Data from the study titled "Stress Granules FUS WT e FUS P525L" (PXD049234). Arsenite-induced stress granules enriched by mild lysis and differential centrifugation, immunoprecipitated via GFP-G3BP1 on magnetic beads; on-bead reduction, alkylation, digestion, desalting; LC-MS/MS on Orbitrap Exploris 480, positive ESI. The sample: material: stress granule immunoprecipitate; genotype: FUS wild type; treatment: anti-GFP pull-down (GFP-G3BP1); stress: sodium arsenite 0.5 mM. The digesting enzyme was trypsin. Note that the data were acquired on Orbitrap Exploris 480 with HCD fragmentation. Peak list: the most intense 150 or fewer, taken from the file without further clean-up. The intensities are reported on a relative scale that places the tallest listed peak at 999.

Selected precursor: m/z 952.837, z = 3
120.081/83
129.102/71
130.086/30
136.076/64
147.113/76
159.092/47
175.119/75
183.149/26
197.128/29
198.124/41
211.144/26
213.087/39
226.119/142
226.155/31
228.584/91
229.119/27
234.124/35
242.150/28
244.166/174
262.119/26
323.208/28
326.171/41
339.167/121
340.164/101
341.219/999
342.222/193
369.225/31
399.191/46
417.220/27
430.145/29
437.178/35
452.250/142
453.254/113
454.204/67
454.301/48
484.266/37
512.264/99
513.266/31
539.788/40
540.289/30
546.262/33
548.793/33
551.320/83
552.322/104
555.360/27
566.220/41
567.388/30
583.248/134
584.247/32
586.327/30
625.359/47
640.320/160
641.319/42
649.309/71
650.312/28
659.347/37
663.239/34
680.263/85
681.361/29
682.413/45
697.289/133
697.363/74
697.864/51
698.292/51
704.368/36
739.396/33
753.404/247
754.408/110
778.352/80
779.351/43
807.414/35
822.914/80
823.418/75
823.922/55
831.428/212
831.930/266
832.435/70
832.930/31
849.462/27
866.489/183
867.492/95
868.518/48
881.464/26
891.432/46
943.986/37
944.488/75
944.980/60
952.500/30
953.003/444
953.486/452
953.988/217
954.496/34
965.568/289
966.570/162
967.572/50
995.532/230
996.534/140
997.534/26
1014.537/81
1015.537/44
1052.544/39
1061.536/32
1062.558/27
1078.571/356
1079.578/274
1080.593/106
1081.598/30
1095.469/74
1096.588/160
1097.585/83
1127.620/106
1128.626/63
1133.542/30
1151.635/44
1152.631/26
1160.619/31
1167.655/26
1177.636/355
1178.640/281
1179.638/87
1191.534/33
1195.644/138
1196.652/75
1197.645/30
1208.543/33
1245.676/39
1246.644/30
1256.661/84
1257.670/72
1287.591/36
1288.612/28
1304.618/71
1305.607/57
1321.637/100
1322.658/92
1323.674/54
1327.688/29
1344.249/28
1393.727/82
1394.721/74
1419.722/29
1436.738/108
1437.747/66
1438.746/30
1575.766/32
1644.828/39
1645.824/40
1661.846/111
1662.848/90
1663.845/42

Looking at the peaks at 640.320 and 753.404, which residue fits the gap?
Gap 113.084: leucine or isoleucine (L/I), residue mass 113.084.

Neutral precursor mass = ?
2855.489 Da; that is (m/z − 1.00728) times 3.

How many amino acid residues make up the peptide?
Residues: 25.

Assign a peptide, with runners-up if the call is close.
#1 NFLHQLLETVPQNNENPSVDLLPPK - 0.99

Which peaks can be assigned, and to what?
y1 147.113
y2 244.166
y3 341.219
y4 454.301
y5 567.388
y6 682.413
y8 868.518
y9 965.568
y13 1436.738
y15 1661.846
y15 2+ 831.428
y19 2+ 1052.544
b2 262.119
b4 512.264
b5 640.320
b6 753.404
b7 866.489
b8 995.532
b9 1096.588
b9 2+ 548.793
b10 1195.644
y1-H2O 129.102
y1-NH3 130.086
y2-H2O 226.155
y3-H2O 323.208
y13-NH3 1419.722
y15-NH3 1644.828
y15-NH3 2+ 822.914
b7-NH3 849.462
b9-H2O 1078.571
b9-H2O 2+ 539.788
b10-H2O 1177.636
a2 234.124
a4 484.266
a10 1167.655
internal-LP-CO 183.149
internal-VP 197.128
internal-PQ-CO 198.124
internal-LP 211.144
internal-PQ 226.119
internal-DL 229.119
internal-QL 242.150
internal-PQN 340.164
internal-PQNN 454.204
internal-PQNNE 583.248
internal-PSVDLL 625.359
internal-PQNNEN 697.289
immonium F 120.081
y3 isotope 342.222
b4 isotope 513.266
b9-H2O 2+ isotope 540.289
internal-PQNNE isotope 584.247
b5 isotope 641.319
internal-PQNNEN isotope 698.292
b6 isotope 754.408
y15-NH3 2+ isotope 823.418
y15-NH3 2+ 2nd isotope 823.922
y15 2+ isotope 831.930
y15 2+ 2nd isotope 832.435
y15 2+ 3rd isotope 832.930
b7 isotope 867.492
y9 isotope 966.570
y9 2nd isotope 967.572
b8 isotope 996.534
b8 2nd isotope 997.534
b9-H2O isotope 1079.578
b9 isotope 1097.585
b10-H2O isotope 1178.640
b10-H2O 2nd isotope 1179.638
b10 isotope 1196.652
y13 isotope 1437.747
y13 2nd isotope 1438.746
y15-NH3 isotope 1645.824
y15 isotope 1662.848
y15 2nd isotope 1663.845

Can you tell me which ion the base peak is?
The m/z 341.219 peak is y3, meaning the last 3 residues (PPK), charge 1+.

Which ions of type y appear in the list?
y1, y2, y3, y4, y5, y6, y8, y9, y13, y15 and y19.

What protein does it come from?
Centrobin (CNTROB, Q8N137), residues 711 to 735.